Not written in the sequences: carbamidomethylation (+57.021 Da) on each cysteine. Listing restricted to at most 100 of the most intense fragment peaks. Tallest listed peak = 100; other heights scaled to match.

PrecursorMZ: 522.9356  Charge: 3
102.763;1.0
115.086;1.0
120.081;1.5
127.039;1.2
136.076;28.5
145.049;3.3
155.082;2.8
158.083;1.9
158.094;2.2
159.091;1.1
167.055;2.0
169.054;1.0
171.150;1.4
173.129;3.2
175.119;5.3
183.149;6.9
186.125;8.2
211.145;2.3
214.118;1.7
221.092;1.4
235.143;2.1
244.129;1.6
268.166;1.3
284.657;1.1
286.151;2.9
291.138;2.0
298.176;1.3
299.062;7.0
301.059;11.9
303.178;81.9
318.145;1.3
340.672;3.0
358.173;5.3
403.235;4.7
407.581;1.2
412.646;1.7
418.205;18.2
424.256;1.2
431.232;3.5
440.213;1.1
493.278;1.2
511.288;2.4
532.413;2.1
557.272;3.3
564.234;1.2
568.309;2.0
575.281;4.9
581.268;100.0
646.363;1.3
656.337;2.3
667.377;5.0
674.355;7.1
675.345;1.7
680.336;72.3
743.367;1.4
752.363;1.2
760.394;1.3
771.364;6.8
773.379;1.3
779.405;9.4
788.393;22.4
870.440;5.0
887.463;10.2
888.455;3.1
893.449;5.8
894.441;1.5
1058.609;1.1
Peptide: YGPLSGVNVVYDQR
Posterior probability: 0.99
Other candidates: none close
Elemental formula: C70H107N19O22
Precursor mass error: +0.7 ppm
Explained intensity: 86%
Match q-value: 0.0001
From protein: Transformer-2 protein homolog alpha (TRA2A, Q13595)
Location: 142-155
Precursor neutral mass: 1565.785 Da
Residues the ladder does not order: Y1-G2, S5-G6
Matched peaks: Imm-Y 136.076, GP internal 155.082, y1-NH3+ 158.094, y1+ 175.119, PL-CO internal 183.149, VN-CO internal 186.125, PL internal 211.145, VN internal 214.118, b2+ 221.092, SGV internal 244.129, GPL internal 268.166, y2-NH3+ 286.151, y4++ 291.138, PLS internal 298.176, y2+ 303.178, b3+ 318.145, y5++ 340.672, SGVN internal 358.173, a4+ 403.235, y3+ 418.205, b4+ 431.232, b6-H2O+ 557.272, PLSGVN internal 568.309, b6+ 575.281, y4+ 581.268, b7-H2O+ 656.337, b7+ 674.355, y5+ 680.336, a8+ 760.394, b8-NH3+ 771.364, y6+ 779.405, b8+ 788.393, b9-NH3+ 870.440, b9+ 887.463, y7+ 893.449

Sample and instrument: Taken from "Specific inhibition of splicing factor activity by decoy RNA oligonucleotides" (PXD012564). Species sampled: Homo sapiens. Experimental condition: strain: HEK293; material: nuclear extract; extract: biotinylated RNA oligonucleotide pull-down. Proteolysis: trypsin. The instrument used was Q Exactive. Charge deconvolution was applied to those fragments whose charge was readable.